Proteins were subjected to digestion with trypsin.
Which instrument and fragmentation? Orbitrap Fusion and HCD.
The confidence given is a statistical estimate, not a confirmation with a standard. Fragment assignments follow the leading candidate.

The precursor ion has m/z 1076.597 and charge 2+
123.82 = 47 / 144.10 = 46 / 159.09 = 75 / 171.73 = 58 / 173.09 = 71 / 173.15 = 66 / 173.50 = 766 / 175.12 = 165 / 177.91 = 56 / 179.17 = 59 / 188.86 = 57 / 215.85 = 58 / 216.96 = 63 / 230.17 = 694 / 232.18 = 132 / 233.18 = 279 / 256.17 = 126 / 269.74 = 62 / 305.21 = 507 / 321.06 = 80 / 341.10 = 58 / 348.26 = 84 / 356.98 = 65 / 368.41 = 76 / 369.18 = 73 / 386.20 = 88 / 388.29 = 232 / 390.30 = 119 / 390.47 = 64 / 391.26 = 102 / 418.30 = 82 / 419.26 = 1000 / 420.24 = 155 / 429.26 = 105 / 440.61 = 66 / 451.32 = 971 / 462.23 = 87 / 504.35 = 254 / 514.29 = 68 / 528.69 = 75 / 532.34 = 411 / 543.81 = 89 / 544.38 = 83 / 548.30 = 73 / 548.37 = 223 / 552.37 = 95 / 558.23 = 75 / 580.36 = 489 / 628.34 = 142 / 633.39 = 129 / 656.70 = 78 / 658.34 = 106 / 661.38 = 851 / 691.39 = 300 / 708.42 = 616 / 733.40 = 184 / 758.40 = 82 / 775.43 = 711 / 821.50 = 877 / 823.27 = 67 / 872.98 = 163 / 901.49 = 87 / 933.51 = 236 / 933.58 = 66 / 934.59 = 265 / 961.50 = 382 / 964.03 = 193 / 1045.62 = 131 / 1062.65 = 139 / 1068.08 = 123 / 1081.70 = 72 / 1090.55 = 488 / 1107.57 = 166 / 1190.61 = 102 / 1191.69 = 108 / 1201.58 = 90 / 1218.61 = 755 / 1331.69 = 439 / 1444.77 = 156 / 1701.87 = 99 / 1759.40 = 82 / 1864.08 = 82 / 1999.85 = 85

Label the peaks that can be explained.
- 451.32: y1+ +K(tmtpro)
- 580.36: y2+ +E
- 708.42: y3+ +Q
- 821.50: y4+ +L
- 934.59: y5+ +I
- 1062.65: y6+ +Q
- 1191.69: y7+ +E
- 419.26: b1+ +(tmtpro)-N
- 532.34: b2+ +L
- 661.38: b3+ +E
- 775.43: b4+ +N
- 961.50: b5+ +W
- 1090.55: b6+ +E
- 1218.61: b7+ +Q
- 1331.69: b8+ +I
- 1444.77: b9+ +L
- 1701.87: b11+ +QE
- 691.39: y3-NH3+
- 1045.62: y6-NH3+
- 758.40: b4-NH3+
- 1201.58: b7-NH3+
- 391.26: a1+
- 504.35: a2+
- 633.39: a3+
- 933.51: a5+
- 1190.61: a7+
- 1068.08: prec-NH3++
- 558.23: int. NWEQ
- 159.09: Imm-W
- 305.21: tag ion

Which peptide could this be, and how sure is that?
(tmtpro)-NLENWEQILQEK(tmtpro)
Probability: 99%

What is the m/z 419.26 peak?
m/z 419.26: b1+, the first residue (N), charge 1+.